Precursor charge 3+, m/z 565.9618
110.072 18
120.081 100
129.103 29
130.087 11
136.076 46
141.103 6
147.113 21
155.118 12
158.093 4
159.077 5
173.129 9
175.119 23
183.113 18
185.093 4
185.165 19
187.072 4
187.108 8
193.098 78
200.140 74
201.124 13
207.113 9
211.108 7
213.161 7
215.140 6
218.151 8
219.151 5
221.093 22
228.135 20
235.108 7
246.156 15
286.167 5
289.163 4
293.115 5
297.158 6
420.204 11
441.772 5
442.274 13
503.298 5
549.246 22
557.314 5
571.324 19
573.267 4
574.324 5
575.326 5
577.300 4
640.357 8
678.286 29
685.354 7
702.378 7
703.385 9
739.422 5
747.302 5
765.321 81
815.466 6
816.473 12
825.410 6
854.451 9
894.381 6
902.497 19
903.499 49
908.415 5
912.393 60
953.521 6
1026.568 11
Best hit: LVTGGGEEVDVHSLGAR [0.90]
Mass error: +2.8 ppm
Backbone bonds with an ion: 8 of 16
From protein: Nucleoredoxin (NXN, Q6DKJ4)
Organism: Homo sapiens
Order not fixed by the main ion series: L1-V2, T3-E8, S13-G15
Peak assignments: 110.072 -> immonium H; 158.093 -> y1-NH3+; 175.119 -> y1+; 185.165 -> a2+; 213.161 -> b2+; 246.156 -> y2+; 503.298 -> y5+; 640.357 -> y6+; 739.422 -> y7+; 854.451 -> y8+; 953.521 -> y9+

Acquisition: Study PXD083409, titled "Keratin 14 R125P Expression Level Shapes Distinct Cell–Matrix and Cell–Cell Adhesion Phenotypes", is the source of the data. The sample under study is from Homo sapiens. Conditions of this sample: material: integrin adhesion complexes from keratinocytes; time: 72 h culture; extract: DTBP-crosslinked integrin adhesion complex isolation, in-gel trypsin digestion. Digest: trypsin. Measured on Q Exactive HF.